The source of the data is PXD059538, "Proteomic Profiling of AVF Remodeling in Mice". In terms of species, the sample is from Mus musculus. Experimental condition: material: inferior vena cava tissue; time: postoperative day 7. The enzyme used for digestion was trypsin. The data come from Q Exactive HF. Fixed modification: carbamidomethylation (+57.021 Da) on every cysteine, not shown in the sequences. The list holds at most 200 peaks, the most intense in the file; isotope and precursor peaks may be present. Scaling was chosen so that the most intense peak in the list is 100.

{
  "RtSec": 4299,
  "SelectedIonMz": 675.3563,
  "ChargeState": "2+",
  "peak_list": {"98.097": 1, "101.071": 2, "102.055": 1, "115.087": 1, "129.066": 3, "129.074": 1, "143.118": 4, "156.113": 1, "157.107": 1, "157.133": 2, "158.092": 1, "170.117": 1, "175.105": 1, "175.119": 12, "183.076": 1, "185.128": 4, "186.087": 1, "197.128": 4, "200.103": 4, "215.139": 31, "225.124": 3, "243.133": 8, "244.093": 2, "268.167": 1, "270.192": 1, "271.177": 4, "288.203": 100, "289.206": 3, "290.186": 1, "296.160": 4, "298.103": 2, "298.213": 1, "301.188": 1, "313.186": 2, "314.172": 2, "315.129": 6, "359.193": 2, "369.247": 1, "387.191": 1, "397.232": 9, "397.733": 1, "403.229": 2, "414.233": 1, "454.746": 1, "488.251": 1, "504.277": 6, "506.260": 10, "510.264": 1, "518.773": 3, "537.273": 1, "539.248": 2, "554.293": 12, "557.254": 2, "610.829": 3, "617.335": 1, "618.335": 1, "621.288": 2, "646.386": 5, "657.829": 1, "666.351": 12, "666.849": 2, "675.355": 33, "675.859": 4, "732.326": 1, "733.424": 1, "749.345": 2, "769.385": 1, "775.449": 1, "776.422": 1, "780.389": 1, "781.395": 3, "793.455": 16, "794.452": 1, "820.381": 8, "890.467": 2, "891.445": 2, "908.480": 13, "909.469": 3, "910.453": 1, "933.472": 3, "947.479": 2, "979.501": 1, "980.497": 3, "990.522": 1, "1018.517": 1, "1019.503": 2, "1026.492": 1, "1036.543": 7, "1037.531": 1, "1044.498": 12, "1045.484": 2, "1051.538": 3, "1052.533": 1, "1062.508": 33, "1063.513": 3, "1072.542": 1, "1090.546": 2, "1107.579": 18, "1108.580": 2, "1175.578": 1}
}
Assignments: [(175.119, "y1 +R"), (288.203, "y2 +L"), (504.277, "y4 +ES"), (1062.508, "b9"), (157.107, "y1-H2O"), (158.092, "y1-NH3"), (270.192, "y2-H2O"), (271.177, "y2-NH3"), (1044.498, "b9-H2O"), (1045.484, "b9-NH3"), (101.071, "a1"), (666.351, "prec-H2O++"), (675.355, "prec++"), (102.055, "imm. E"), (289.206, "y2 isotope"), (666.849, "prec-H2O++ isotope"), (675.859, "prec++ isotope"), (1063.513, "b9 isotope")]
Peptide matches:
1. QEVVLNYESLR | 55%
Another precursor seems to contribute: ALIAAQYSGAQVR [z=2] - b2 185.128, b3 298.213, b4 369.247, y6 617.335, y9 979.501